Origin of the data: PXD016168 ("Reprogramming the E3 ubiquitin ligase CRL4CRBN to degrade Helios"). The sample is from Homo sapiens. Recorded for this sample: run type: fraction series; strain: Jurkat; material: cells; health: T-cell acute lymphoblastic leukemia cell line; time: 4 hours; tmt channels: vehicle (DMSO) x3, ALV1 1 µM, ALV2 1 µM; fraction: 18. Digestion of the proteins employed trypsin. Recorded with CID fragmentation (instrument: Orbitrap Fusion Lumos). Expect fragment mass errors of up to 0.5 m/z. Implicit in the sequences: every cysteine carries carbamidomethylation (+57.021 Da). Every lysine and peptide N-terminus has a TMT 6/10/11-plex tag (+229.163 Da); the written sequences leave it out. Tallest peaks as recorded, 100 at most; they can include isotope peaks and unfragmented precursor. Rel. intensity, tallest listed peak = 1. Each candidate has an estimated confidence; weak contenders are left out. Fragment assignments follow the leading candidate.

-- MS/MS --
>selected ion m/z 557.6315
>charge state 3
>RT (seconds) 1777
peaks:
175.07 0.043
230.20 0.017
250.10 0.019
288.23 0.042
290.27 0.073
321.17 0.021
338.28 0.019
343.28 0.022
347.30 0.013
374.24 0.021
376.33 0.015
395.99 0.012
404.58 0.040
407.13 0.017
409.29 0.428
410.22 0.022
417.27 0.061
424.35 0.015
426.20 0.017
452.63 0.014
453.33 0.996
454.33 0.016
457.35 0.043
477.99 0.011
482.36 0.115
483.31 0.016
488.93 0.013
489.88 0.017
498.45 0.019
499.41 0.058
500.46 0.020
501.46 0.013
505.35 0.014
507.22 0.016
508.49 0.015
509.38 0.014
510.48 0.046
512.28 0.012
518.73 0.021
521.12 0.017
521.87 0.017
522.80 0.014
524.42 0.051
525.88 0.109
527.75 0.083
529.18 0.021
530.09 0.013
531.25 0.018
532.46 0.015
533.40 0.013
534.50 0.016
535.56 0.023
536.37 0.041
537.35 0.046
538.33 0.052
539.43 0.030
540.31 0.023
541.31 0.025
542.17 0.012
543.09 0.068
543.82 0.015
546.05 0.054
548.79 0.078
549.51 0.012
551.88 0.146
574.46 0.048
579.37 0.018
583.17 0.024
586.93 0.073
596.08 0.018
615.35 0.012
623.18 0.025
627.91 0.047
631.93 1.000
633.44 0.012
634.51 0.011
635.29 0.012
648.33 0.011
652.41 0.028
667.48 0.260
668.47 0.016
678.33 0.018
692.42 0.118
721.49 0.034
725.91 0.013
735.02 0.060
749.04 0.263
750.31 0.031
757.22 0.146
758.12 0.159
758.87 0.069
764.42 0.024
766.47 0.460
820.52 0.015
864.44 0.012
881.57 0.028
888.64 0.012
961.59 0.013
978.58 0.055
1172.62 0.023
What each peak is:
- y3, 409.29
- y4, 524.42
- y5, 652.41
- y6, 766.47
- y7, 881.57
- y8, 978.58
- y9^2, 538.33
- y10, 1172.62
- y10^2, 586.93
- b1, 343.28
- b2, 499.41
- b6^2, 453.33
- b7^2, 510.48
- b8^2, 574.46
- b9^2, 631.93
- b10^2, 667.48
- b11^2, 749.04
- b2-17, 482.36
- precursor-18^3, 551.88
- y3 isotope, 410.22
- b2-17 isotope, 483.31
- b2 isotope, 500.46
Peptide: LRPPPDNQDAYR
Certainty: 99%
Could also be: none in contention
Modified residues: only the fixed ones
Chemical formula: C70[13C]4H116N21[15N]O22
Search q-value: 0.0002
Source protein: Transcription initiation factor TFIID subunit 6 (TAF6, P49848)
Protein positions: 438-449
Taxon: Homo sapiens
Measured neutral mass: 1669.873 Da
Order taken from the database: none